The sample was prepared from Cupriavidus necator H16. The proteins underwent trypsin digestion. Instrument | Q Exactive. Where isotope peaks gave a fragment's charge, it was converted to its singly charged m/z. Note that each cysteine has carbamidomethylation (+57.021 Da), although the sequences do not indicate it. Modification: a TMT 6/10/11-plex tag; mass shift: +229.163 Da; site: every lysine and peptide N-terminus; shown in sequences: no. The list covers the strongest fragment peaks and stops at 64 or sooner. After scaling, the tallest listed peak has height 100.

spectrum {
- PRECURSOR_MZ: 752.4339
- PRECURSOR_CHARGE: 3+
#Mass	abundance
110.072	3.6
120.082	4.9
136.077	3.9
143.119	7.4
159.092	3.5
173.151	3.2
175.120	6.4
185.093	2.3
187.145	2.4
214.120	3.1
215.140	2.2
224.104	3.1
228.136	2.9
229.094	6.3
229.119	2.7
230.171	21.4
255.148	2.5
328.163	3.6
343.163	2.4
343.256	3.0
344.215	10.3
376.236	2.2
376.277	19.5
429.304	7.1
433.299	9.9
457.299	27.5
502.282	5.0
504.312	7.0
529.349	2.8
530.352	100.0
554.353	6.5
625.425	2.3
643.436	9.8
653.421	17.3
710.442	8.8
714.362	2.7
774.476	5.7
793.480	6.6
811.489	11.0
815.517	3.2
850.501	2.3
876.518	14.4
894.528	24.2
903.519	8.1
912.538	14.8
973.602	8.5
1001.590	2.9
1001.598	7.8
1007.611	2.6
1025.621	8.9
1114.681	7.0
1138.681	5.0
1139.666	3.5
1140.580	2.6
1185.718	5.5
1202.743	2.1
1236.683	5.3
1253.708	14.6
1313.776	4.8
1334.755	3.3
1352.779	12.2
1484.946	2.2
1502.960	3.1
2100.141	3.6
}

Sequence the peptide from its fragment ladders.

A neutral mass of 2254.280 Da follows from the precursor at m/z 752.4339 with charge 3+.

y-ion series, C-terminus onward, starting at 19.018 (water plus a proton):
y1 376.277: +357.259 = K(+229.16)
y2 433.299: +57.022 = G
y3 530.352: +97.053 = P
y4 643.436: +113.084 = L/I
y5 774.476: +131.040 = M
y6 903.519: +129.043 = E
The last y ion falls 1351.77 short of MH+, which corresponds to a stretch of undetermined residues

b-ion series, N-terminus onward, starting at 1.007 (a proton):
b1 344.215: +343.208 = N with the terminal +229.16
b2 457.299: +113.084 = L/I
b3 554.353: +97.054 = P
b4 653.421: +99.068 = V
b5 710.442: +57.021 = G
b6 811.489: +101.047 = T
b7 912.538: +101.049 = T
b8 1025.621: +113.083 = L/I
b9 1139.666: +114.045 = N
b10 1253.708: +114.042 = N
b11 1352.779: +99.071 = V

Matched peptide: NIPVGTTINNVEMLPGK. Calculated mass: 2254.276 Da. These steps cannot tell L from I.

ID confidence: 99%
Annotation:
m/z 187.145: int(TI-CO)
m/z 214.120: int(NV)
m/z 215.140: int(TI)
m/z 228.136: int(IN)
m/z 229.094: int(NN)
m/z 229.119: int(VE)
m/z 230.171: whole tag
m/z 328.163: int(NNV)
m/z 343.163: int(NVE)
m/z 344.215: b_1
m/z 376.277: y_1
m/z 429.304: a_2
m/z 433.299: y_2
m/z 457.299: b_2
m/z 530.352: y_3
m/z 554.353: b_3
m/z 625.425: y_4-H2O
m/z 643.436: y_4
m/z 653.421: b_4
m/z 710.442: b_5
m/z 774.476: y_5
m/z 793.480: b_6-H2O
m/z 811.489: b_6
m/z 894.528: b_7-H2O
m/z 903.519: y_6
m/z 912.538: b_7
m/z 1007.611: b_8-H2O
m/z 1025.621: b_8
m/z 1139.666: b_9
m/z 1236.683: b_10-NH3
m/z 1253.708: b_10
m/z 1352.779: b_11